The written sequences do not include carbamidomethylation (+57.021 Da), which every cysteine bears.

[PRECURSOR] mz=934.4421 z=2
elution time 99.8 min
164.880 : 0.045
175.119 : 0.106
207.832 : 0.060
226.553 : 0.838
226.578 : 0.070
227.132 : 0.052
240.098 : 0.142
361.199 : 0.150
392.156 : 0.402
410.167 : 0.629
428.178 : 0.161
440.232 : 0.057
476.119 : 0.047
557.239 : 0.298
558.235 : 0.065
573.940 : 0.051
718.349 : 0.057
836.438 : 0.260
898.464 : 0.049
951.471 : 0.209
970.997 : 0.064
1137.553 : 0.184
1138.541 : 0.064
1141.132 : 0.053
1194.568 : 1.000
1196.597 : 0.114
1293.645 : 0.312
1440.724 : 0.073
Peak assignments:
y_1 175.119
y_2 361.199
y_6 836.438
y_7 951.471
y_8 1137.553
y_9 1194.568
y_10 1293.645
y_11 1440.724
b_2 240.098
b_4 428.178
b_4-H2O 410.167
b_5-H2O 557.239
Likeliest peptide: [-17.0265]-QQSTFVGWDFTNIWR
P(correct): 0.99
Also possible: none
Modified residues: cyclisation to pyroglutamate on the N-terminus
Elemental formula: C88H118N22O24
Theoretical neutral mass: 1866.8689 Da
Precursor error: +0.4 ppm
Explained intensity: 63%
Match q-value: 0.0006
Protein: GLUG domain-containing protein (CBS1_07545, A0ABX5QT97)
Protein positions: 719-733
Organism: Fervidobacterium changbaicum
Stretches of unproven order: Q1-Q2, S3-T4, F10-I13

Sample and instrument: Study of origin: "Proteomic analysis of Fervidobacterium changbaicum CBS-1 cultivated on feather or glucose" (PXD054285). The sample is from Fervidobacterium changbaicum. Sample details: strain: CBS-1; genome: CP026721. Enzyme used for proteolysis: trypsin. Instrument used: Orbitrap Exploris 480.